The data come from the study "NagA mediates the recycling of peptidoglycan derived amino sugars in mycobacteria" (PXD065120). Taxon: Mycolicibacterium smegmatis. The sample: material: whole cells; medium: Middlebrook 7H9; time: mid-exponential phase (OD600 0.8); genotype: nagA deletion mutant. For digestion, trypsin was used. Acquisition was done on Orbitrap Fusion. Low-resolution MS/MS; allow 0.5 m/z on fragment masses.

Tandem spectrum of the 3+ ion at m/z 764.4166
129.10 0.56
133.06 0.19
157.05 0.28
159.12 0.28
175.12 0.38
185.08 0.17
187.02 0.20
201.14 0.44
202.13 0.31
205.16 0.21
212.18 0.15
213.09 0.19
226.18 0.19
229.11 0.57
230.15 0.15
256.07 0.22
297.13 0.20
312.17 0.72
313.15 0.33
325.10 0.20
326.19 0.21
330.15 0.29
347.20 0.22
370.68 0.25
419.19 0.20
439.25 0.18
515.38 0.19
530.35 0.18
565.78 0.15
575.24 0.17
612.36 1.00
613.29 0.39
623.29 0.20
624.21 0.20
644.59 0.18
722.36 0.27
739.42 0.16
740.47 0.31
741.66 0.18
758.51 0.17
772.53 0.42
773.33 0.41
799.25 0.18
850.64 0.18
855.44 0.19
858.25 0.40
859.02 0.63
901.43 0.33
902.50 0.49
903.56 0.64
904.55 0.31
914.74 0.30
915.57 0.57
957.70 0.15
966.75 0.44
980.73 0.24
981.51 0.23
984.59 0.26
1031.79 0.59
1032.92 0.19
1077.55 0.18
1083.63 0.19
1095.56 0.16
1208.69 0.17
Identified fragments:
175.12 y1 +R
515.38 y5
612.36 y6 +P
740.47 y7 +K
855.44 y8 +D
984.59 y9 +E
1083.63 y10 +V
799.25 y15²⁺
966.75 y18²⁺ +PTH
1095.56 b11
1208.69 b12 +L
157.05 y1-H2O
185.08 b2-NH3
439.25 b5-H2O
1077.55 b11-H2O
758.51 precursor-H2O³⁺
613.29 y6+i
741.66 y7+i
Likeliest peptide: SNGTPTHTLSVLVEDKPGVLAR
Match confidence: very strong
Monoisotopic mass: 2290.2281 Da
Matched intensity: 26%
Cleavages seen: 10 of 21
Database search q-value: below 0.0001
Source protein: Acetolactate synthase small subunit (ilvH, A0QUX7)
Protein positions: 2-23
Observed mass: 2290.228 Da
Order taken from the database: S1-T4, P5-H7, T8-V11, G18-A21